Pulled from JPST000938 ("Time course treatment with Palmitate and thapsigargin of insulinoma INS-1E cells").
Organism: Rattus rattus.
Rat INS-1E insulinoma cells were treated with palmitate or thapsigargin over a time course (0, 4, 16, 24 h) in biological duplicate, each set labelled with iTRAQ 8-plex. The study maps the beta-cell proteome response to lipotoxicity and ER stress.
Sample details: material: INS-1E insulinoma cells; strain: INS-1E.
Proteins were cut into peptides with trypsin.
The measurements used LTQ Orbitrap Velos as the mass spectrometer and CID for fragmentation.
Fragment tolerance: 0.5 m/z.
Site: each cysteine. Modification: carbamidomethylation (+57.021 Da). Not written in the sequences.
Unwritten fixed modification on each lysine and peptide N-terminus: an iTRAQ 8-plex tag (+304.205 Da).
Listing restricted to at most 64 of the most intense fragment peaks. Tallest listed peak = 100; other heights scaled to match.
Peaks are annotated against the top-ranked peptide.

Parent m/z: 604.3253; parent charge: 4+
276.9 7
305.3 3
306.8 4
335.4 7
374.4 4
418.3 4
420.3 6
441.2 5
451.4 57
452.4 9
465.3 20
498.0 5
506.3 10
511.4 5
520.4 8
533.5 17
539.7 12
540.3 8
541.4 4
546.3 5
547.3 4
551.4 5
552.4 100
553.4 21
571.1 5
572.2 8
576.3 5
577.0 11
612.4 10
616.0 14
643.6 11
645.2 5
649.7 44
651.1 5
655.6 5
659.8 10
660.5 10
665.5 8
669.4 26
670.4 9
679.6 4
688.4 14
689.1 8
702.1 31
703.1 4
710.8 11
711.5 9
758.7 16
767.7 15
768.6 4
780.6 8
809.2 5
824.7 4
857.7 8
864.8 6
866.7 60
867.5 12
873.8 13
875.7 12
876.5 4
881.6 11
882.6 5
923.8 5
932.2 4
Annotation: 451.4 is y1 | 552.4 is y2 | 665.5 is y3 | 780.6 is y4 | 881.6 is y5 | 688.4 is y10²⁺ | 873.8 is y14²⁺ | 465.3 is b1 | 612.4 is b2 | 669.4 is b3 | 520.4 is b7²⁺ | 710.8 is b11²⁺ | 875.7 is b14²⁺ | 702.1 is b11-H2O²⁺ | 866.7 is b14-H2O²⁺ | 758.7 is y12-H2O²⁺ or b12-H2O²⁺ | 767.7 is y12²⁺ or b12²⁺ | 452.4 is y1 M+1 | 553.4 is y2 M+1 | 670.4 is b3 M+1 | 882.6 is y5 M+1
First choice: CFGPDGTGPNILTDITK [99%]
Monoisotopic mass: 2413.2773 Da
Precursor mass error: -2.1 ppm
Bond coverage: 10 of 16
Measured neutral mass: 2413.272 Da
Cleavage: one end was not made by the enzyme